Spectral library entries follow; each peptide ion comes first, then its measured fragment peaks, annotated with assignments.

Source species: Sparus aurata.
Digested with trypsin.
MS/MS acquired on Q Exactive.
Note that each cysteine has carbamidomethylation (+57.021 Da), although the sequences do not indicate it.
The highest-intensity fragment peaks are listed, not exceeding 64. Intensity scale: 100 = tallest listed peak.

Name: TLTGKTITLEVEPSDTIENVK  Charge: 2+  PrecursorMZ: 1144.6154
183.1040=10
186.1230=15 = internal GK
215.1386=12 = b2
246.1805=12 = y2
287.1705=21 = internal TGK
342.0078=13
353.1193=11
360.2239=18 = y3
385.3585=12
458.1501=11
490.2707=12
501.3014=25 = b5
562.3060=11
566.3300=13
584.3406=18 = b6-H2O
602.3510=55 = b6
675.3404=10
697.4243=22 = b7-H2O
703.3973=26 = y6
715.4342=17 = b7
718.9034=11
738.0630=12
740.3148=14
816.4813=15 = b8
818.4198=11 = y7
868.3535=11
896.7100=13
911.5538=18 = b9-H2O
1002.5096=100 = y9
1058.6052=17 = b10
1077.2025=11
1093.5278=13
1113.5435=16 = y10-H2O
1131.5525=25 = y10
1157.6738=19 = b11
1230.6210=28 = y11
1286.7183=14 = b12
1341.6484=14 = y12-H2O
1359.6619=34 = y12
1472.7457=25 = y13
1473.2163=14
1573.7937=55 = y14
1787.9164=17 = y16
2258.3704=14
Confidence: confident